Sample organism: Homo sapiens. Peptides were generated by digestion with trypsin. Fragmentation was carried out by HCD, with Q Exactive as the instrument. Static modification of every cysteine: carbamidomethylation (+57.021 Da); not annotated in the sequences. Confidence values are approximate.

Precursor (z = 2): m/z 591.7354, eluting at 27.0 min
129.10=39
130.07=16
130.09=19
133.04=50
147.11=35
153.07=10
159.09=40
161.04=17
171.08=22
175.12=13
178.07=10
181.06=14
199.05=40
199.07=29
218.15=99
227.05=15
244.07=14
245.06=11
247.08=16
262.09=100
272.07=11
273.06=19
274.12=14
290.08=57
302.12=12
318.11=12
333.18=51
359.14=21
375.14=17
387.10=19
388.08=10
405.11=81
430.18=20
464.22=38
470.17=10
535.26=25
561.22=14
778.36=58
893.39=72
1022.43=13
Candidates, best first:
1) CQ(deam)DWGAMDAK 99%
Mass error: +6.8 ppm
Explained intensity: 80%
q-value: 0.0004
Observed mass: 1181.456 Da
Residues the ladder does not order: W4-G5
Peak labels: 129.10 is y1-H2O; 130.09 is y1-NH3; 133.04 is a1; 147.11 is y1; 159.09 is imm. W; 218.15 is y2; 247.08 is int(MD); 262.09 is a2; 272.07 is b2-H2O; 273.06 is b2-NH3; 274.12 is int(DW-CO); 290.08 is b2; 302.12 is int(DW); 318.11 is int(AMD); 333.18 is y3; 359.14 is int(DWG); 375.14 is int(GAMD); 387.10 is b3-H2O; 388.08 is b3-NH3; 405.11 is b3; 430.18 is int(DWGA); 464.22 is y4; 535.26 is y5; 778.36 is y7; 893.39 is y8; 1022.43 is y9